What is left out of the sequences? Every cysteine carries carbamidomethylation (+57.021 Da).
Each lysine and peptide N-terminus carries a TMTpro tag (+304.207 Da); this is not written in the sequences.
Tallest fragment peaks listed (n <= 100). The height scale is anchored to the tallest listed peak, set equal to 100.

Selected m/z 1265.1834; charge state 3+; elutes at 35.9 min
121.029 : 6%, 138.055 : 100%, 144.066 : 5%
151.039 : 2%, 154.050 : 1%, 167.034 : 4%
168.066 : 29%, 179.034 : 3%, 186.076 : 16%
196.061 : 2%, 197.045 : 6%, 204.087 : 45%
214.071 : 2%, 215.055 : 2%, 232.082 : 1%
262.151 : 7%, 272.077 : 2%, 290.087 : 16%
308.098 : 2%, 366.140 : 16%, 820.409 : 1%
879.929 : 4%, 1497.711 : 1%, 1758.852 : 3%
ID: none found
Neutral mass: 3792.528 Da

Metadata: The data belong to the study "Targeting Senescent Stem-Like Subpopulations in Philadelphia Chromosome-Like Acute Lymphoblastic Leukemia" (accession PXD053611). The sample was obtained from Mus musculus. Experimental condition: run type: fraction series; material: leukemia cells from xenograft; health: CRLF2-rearranged Ph-like B-cell acute lymphoblastic leukemia; treatment: ruxolitinib in vivo; extract: TiO2 phosphopeptide enrichment; mixed channels: ruxolitinib 0, 3, 7, 28, 56 days in two xenograft models; fraction: 19. The digestion used trypsin. Tandem mass spectra were obtained on Q Exactive HF by means of HCD fragmentation.